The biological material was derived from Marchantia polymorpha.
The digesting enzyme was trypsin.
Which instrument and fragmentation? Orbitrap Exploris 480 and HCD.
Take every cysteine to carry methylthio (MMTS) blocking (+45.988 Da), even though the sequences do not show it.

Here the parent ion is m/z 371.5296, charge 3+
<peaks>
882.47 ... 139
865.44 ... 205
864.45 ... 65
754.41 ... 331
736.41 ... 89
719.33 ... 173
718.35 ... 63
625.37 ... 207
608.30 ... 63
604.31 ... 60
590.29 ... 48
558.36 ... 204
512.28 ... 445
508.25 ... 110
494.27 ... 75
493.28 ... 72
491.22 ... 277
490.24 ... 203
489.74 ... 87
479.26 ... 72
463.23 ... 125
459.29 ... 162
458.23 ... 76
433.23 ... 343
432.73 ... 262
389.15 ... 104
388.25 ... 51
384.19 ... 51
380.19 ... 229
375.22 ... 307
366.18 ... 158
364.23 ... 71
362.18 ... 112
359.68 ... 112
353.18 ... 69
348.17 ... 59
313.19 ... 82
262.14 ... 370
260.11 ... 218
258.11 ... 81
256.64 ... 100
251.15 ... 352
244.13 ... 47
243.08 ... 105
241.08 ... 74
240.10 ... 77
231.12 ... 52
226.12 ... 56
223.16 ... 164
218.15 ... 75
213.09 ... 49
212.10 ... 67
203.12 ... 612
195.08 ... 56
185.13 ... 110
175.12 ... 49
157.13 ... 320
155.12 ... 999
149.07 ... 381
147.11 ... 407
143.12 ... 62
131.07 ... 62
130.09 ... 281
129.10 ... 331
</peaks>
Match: VMQEIHLDK (confidence 99%)
Modifications: none
Chemical formula: C48H81N13O15S
Precursor error: -2.3 ppm
Bond coverage: 7 of 8
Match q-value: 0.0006
Protein match: CP-type G domain-containing protein (AXG93_4697s1010, A0A176VR49)
Position in protein: 313-321
Protein's organism: Marchantia polymorpha
Observed mass: 1111.567 Da
Order not fixed by the main ion series: V1-M2
Fragment assignments:
<peaks>
882.47 ... 139 y7
865.44 ... 205 y7-NH3
864.45 ... 65 y7-H2O
754.41 ... 331 y6
736.41 ... 89 ?
719.33 ... 173 ?
718.35 ... 63 ?
625.37 ... 207 y5
608.30 ... 63 ?
604.31 ... 60 ?
590.29 ... 48 ?
558.36 ... 204 ?
512.28 ... 445 y4
508.25 ... 110 int. QEIH
494.27 ... 75 y4-H2O
493.28 ... 72 int. EIHL
491.22 ... 277 ?
490.24 ... 203 ?
489.74 ... 87 ?
479.26 ... 72 int. IHLD
463.23 ... 125 ?
459.29 ... 162 ?
458.23 ... 76 ?
433.23 ... 343 y7-NH3++
432.73 ... 262 y7-H2O++
389.15 ... 104 int. MQE
388.25 ... 51 ?
384.19 ... 51 ?
380.19 ... 229 int. EIH
375.22 ... 307 y3
366.18 ... 158 int. HLD
364.23 ... 71 int. IHL
362.18 ... 112 int. EIH-H2O
359.68 ... 112 ?
353.18 ... 69 ?
348.17 ... 59 ?
313.19 ... 82 y5++
262.14 ... 370 y2
260.11 ... 218 int. MQ
258.11 ... 81 int. QE
256.64 ... 100 y4++
251.15 ... 352 int. IH
244.13 ... 47 y2-H2O
243.08 ... 105 ?
241.08 ... 74 ?
240.10 ... 77 int. QE-H2O
231.12 ... 52 b2
226.12 ... 56 ?
223.16 ... 164 int. IH-CO
218.15 ... 75 ?
213.09 ... 49 ?
212.10 ... 67 ?
203.12 ... 612 a2
195.08 ... 56 ?
185.13 ... 110 ?
175.12 ... 49 ?
157.13 ... 320 ?
155.12 ... 999 ?
149.07 ... 381 ?
147.11 ... 407 y1
143.12 ... 62 ?
131.07 ... 62 ?
130.09 ... 281 y1-NH3
129.10 ... 331 y1-H2O
</peaks>